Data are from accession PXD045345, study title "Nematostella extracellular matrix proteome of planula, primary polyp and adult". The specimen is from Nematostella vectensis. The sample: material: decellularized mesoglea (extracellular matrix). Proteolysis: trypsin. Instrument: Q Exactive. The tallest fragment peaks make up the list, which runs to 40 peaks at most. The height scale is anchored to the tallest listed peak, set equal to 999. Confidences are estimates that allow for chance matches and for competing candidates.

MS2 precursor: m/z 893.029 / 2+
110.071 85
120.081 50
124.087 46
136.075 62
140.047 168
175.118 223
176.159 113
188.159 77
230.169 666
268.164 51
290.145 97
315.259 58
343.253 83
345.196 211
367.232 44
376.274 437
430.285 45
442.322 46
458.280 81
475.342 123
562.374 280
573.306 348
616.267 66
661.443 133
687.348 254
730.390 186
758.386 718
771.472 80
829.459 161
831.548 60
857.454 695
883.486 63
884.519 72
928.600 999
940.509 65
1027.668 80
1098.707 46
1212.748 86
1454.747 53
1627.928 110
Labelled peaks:
376.274,y1 +K[TMT6plex]
475.342,y2 +V
562.374,y3 +S
661.443,y4 +V
831.548,y6 +GL
928.600,y7 +P
1027.668,y8 +V
1098.707,y9 +A
1212.748,y10 +N
345.196,b1 +[TMT6plex]-D
458.280,b2 +L
573.306,b3 +D
687.348,b4 +N
758.386,b5 +A
857.454,b6 +V
430.285,a2
730.390,a5
829.459,a6
884.519,precursor-NH3++
268.164,AVP internal
367.232,VPGL internal
230.169,tag ion
Best match: [TMT6plex]-DLDNAVPGLVSVK[TMT6plex] (0.99)
Molecular formula: C74[13C]8H139N17[15N]2O24
Calculated mass: 1784.0449 Da
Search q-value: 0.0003
Protein match: Pre-mRNA-processing factor 39 (NEMVEDRAFT_v1g11203, A7SSQ6)
Position in protein: 350-362
Residues the ladder does not order: G8-L9